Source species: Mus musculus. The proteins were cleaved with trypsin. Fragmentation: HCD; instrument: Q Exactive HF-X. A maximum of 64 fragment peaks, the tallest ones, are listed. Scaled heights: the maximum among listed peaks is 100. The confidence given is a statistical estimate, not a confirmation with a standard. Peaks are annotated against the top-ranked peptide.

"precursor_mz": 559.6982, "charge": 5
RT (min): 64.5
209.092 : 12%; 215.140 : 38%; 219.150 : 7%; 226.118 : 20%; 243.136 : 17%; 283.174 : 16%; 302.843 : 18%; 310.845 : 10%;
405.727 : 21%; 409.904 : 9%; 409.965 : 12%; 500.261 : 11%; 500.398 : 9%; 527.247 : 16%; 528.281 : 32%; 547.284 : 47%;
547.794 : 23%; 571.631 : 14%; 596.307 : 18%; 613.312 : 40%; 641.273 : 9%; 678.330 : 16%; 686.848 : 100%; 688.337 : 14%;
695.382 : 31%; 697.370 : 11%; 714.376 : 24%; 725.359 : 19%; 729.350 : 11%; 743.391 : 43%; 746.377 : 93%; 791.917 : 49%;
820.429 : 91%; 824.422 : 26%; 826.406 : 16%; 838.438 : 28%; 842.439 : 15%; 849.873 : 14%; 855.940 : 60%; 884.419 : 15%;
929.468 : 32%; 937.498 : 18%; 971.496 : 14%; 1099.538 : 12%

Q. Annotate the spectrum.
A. y11++ 686.85, b20+++ 746.38, y14++ 820.43, y15++ 855.94, y13++ 791.92, y14+++ 547.28, y12++ 743.39, y10++ 613.31, a2 215.14, y13+++ 528.28, y16++ 929.47, b8 838.44, y9++ 547.79, int(AGP) 226.12, b7 725.36, b9 937.50, b2 243.14, y11-NH3++ 678.33, b16-NH3++ 842.44

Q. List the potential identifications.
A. LEDGRGPLVFAGPIFMNHREQALAR
Chance of being right: 99%